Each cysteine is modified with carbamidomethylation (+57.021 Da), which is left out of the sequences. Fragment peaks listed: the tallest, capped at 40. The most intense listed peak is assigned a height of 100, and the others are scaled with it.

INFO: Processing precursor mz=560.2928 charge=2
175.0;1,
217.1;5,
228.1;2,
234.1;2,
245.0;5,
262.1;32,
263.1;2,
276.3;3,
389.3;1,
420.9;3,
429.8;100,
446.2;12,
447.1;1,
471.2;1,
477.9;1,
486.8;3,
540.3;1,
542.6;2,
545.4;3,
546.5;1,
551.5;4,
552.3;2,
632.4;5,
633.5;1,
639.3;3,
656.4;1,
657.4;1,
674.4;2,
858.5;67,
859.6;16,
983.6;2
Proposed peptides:
- FNPESVGLTR (0.99)
Modifications: none; Intensity explained: 91%; Backbone bonds with an ion: 7 of 9; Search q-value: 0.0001; Source protein: Uncharacterized protein (Tb11.01.2340, Q383M2); Observed mass: 1118.571 Da
Peak identities:
276.3,y2+
389.3,y3+
446.2,y4+
545.4,y5+
632.4,y6+
858.5,y8+
429.8,y8++
486.8,y9++
262.1,b2+
674.4,b6+
420.9,y8-H2O++
245.0,b2-NH3+
471.2,b4-NH3+
656.4,b6-H2O+
551.5,precursor-H2O++
447.1,y4+ isotope
546.5,y5+ isotope
633.5,y6+ isotope
859.6,y8+ isotope

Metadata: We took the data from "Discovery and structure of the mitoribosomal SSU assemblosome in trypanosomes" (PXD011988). Source organism: Trypanosoma brucei brucei TREU927. Sample details: strain: TREU927; material: affinity-purified mitoribosomal small subunit assembly intermediate. Peptides were generated by digestion with trypsin. Tandem mass spectra were obtained on LTQ Orbitrap Elite. Fragment m/z values are accurate only to about 0.5.